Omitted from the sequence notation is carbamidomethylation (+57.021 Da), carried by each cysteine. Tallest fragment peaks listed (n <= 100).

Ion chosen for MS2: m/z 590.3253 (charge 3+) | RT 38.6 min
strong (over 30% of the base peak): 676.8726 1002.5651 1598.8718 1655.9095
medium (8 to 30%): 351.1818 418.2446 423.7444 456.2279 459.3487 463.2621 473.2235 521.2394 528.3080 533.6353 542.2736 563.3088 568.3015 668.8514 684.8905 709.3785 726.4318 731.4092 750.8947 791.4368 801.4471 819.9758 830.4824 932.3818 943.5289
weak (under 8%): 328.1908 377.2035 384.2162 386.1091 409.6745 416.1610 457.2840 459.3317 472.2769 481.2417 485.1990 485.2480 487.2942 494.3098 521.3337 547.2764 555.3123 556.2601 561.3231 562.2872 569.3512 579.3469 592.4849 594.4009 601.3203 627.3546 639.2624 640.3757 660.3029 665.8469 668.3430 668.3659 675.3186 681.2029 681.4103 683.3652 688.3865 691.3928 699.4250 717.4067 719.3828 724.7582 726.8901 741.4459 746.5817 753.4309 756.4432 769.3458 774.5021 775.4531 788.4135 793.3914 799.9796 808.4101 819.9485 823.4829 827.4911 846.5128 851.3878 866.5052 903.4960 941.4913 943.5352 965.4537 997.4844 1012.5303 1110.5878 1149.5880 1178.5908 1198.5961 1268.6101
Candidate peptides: {"LGFVNHVVEEGEALKK": "90%"}
PTMs: none
Molecular formula: C80H129N21O24
Theoretical neutral mass: 1767.9519 Da
Error: +1.2 ppm
Share of listed intensity explained: 30%
Cleavages seen: 7 of 15
Neutral mass: 1767.954 Da
Order taken from the database: F3-V4, N5-H6, E9-E12, A13-K16
Assigned peaks:
mz,ion
384.2162,b7++
459.3317,y4
668.3430,b6
676.8726,y12++
717.4067,y13-H2O++
756.4432,y7-H2O
791.4368,y14-NH3++
819.9485,y15-NH3++
866.5052,b8
903.4960,y8
1002.5651,y9
1598.8718,y14
1655.9095,y15

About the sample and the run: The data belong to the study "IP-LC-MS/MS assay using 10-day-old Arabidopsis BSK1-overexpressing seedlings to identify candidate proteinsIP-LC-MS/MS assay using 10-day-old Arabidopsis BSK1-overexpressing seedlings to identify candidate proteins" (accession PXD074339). The sample was obtained from Arabidopsis thaliana. Experimental condition: material: seedlings; time: 10 days; extract: anti-GFP immunoprecipitation. Protease for the digest: trypsin. MS/MS on timsTOF Pro, fragmentation by CID.